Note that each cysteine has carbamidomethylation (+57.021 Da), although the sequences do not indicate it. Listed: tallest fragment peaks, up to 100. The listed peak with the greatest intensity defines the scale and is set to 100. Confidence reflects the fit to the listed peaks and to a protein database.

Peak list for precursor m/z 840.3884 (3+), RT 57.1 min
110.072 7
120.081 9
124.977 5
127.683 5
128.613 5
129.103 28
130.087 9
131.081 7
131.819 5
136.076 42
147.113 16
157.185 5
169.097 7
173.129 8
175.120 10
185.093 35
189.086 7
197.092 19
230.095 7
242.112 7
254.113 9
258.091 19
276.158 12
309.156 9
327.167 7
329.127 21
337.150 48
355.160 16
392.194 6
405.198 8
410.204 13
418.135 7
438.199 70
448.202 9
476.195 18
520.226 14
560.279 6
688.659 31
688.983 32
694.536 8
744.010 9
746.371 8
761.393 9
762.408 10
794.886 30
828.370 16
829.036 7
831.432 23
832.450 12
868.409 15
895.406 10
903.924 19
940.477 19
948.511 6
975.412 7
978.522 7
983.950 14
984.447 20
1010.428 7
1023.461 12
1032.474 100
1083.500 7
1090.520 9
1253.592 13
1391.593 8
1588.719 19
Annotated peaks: [(147.113, "y1+"), (276.158, "y2+"), (405.198, "y3+"), (520.226, "y4+"), (761.393, "y6+"), (832.450, "y7+"), (1090.520, "y9+"), (1253.592, "y10+"), (1588.719, "y13+"), (794.886, "y13++"), (868.409, "y14++"), (903.924, "y15++"), (983.950, "y16++"), (1032.474, "y17++"), (197.092, "b2+"), (254.113, "b3+"), (355.160, "b4+"), (129.103, "y1-H2O+"), (130.087, "y1-NH3+"), (895.406, "y15-NH3++"), (1023.461, "y17-H2O++"), (337.150, "b4-H2O+"), (438.199, "b5-H2O+"), (1010.428, "b10-H2O+"), (169.097, "a2+"), (327.167, "a4+"), (230.095, "int(PC-CO)"), (258.091, "int(PC)"), (329.127, "int(PCA)"), (476.195, "int(PCAF)"), (110.072, "Imm-H"), (120.081, "Imm-F"), (136.076, "Imm-Y"), (984.447, "y16++ 13C")]
Ranked matches:
- VN(-nh3)GTTPCAFPTHYEEALKDEEK (prob. 0.75)

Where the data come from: The sample was taken from Homo sapiens. The enzyme used for digestion was trypsin. Instrument and fragmentation method: LTQ Orbitrap, HCD.